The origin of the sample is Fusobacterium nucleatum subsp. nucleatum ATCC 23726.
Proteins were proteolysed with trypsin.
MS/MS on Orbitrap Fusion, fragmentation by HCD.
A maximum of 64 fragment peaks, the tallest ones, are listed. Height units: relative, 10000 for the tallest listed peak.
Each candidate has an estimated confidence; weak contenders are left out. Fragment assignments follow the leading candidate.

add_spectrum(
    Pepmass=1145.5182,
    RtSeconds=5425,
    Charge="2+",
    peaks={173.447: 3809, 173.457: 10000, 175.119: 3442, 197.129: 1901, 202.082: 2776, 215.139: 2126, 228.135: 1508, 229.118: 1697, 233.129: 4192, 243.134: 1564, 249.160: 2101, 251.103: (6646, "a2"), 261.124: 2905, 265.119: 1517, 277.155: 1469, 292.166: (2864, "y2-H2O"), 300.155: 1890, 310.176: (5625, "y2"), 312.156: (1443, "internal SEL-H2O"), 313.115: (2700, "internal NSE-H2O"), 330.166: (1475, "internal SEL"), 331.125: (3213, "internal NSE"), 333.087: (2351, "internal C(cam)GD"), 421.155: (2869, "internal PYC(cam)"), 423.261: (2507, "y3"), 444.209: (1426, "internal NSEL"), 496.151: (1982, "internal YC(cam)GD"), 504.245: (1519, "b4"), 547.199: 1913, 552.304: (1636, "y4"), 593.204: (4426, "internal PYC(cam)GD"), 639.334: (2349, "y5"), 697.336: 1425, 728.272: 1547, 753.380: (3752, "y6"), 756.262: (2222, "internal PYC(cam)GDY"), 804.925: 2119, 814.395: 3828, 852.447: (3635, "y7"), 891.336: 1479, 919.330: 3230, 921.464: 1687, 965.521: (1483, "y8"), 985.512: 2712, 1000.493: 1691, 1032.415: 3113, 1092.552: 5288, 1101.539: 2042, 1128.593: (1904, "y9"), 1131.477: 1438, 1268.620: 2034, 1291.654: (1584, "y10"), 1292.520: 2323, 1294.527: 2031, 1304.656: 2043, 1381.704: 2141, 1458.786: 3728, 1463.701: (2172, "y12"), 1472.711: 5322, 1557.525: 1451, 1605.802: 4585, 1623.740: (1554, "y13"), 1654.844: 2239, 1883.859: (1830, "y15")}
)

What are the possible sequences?
  DYKPYC(cam)GDYYIVNSELYK	almost certain, 99%

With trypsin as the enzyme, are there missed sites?
Zero missed sites.

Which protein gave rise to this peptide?
ABC transporter, substrate-binding protein, family 5 (oppA, D5RFD6), residues 482 to 499.

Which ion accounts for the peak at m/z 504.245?
The peak at m/z 504.245 is assigned to b4, which represents the first 4 residues (DYKP), charge 1+.

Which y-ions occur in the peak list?
y2, y3, y4, y5, y6, y7, y8, y9, y10, y12, y13 and y15.